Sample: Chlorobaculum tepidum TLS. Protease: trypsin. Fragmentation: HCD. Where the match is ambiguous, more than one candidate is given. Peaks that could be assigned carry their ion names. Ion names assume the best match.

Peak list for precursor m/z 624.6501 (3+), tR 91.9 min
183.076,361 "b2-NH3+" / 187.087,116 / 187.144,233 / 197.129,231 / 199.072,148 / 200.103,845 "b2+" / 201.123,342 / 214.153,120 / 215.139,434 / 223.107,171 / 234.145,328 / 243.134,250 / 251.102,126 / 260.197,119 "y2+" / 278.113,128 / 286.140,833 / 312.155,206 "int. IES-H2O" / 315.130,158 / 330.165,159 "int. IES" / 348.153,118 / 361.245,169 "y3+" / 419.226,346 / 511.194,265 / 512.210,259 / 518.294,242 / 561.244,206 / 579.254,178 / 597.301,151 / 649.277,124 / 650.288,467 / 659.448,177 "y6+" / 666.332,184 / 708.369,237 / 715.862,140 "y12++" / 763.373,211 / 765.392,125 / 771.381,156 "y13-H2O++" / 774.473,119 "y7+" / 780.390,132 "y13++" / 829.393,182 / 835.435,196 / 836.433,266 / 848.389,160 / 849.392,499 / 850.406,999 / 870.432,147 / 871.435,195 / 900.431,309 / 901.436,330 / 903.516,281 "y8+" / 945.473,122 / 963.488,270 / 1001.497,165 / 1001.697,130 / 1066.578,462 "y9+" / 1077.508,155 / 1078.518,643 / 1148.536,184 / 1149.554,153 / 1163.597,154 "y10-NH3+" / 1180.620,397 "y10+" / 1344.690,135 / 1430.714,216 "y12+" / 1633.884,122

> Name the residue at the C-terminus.
K, lysine.

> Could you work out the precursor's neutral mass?
1870.928 Da, obtained as 3 × (m/z − 1.00728).

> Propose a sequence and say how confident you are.
AQIESYNYEDGKLTIK
Match probability: 99%

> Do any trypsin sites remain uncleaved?
1, namely after K12.

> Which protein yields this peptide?
Trigger factor (tig, Q8KB57), residues 90 to 105.

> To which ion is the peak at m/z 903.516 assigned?
Ion y8+ is the peak at m/z 903.516: the last 8 residues (EDGKLTIK), charge 1+.